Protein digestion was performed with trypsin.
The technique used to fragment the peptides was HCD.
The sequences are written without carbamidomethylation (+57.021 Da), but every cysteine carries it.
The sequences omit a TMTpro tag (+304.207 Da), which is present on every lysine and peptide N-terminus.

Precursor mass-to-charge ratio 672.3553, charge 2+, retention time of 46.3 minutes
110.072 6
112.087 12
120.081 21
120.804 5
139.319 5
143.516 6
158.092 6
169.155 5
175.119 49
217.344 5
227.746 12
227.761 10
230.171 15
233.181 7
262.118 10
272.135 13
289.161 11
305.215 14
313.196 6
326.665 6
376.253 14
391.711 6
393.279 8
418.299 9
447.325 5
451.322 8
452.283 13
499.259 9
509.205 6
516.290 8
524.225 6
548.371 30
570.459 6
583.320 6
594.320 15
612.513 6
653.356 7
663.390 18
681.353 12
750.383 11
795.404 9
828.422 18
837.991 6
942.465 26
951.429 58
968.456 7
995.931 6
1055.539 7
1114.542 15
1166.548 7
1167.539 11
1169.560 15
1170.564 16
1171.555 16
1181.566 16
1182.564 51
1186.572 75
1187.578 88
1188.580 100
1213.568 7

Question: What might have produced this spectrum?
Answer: AW(+31.99)SFNINR
Est. probability: 0.90

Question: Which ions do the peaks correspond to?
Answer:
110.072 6 none
112.087 12 imm R-NH3
120.081 21 imm F
120.804 5 none
139.319 5 none
143.516 6 none
158.092 6 y1-NH3
169.155 5 none
175.119 49 y1
217.344 5 none
227.746 12 none
227.761 10 none
230.171 15 none
233.181 7 none
262.118 10 none
272.135 13 y2-NH3
289.161 11 y2
305.215 14 intact tag
313.196 6 none
326.665 6 none
376.253 14 b1
391.711 6 none
393.279 8 none
418.299 9 none
447.325 5 none
451.322 8 none
452.283 13 none
499.259 9 y4-NH3
509.205 6 none
516.290 8 y4
524.225 6 none
548.371 30 none
570.459 6 none
583.320 6 none
594.320 15 b2
612.513 6 none
653.356 7 a3
663.390 18 none
681.353 12 b3
750.383 11 y6
795.404 9 none
828.422 18 b4
837.991 6 none
942.465 26 b5
951.429 58 y7-NH3
968.456 7 y7
995.931 6 none
1055.539 7 b6
1114.542 15 none
1166.548 7 none
1167.539 11 none
1169.560 15 none
1170.564 16 none
1171.555 16 none
1181.566 16 none
1182.564 51 none
1186.572 75 none
1187.578 88 none
1188.580 100 none
1213.568 7 none

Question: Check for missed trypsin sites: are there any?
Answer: None were missed.

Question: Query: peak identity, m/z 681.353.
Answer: Ion b3 is the peak at m/z 681.353: the first 3 residues (AWS), charge 1+.